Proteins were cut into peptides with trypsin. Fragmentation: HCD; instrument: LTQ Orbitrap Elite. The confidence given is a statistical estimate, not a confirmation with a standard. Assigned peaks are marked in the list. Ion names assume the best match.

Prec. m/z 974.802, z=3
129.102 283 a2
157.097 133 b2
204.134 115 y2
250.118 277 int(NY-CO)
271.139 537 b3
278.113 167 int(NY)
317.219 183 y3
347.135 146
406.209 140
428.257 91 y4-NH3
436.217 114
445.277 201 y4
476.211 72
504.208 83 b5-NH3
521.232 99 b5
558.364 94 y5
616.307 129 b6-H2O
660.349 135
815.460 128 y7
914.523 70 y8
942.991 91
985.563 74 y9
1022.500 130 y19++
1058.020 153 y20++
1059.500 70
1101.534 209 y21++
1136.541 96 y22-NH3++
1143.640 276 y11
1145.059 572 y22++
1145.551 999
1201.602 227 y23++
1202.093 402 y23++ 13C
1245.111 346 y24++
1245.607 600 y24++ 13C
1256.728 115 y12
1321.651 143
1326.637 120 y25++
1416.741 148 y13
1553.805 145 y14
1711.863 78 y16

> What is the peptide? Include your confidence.
- GVNYSISSAC(+57.02)ATSAHC(+57.02)IGTAVEQIQLGK, 0.99

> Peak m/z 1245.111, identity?
The peak at m/z 1245.111 belongs to y24++, i.e. the last 24 residues (SISSACATSAHCIGTAVEQIQLGK), charge 2+.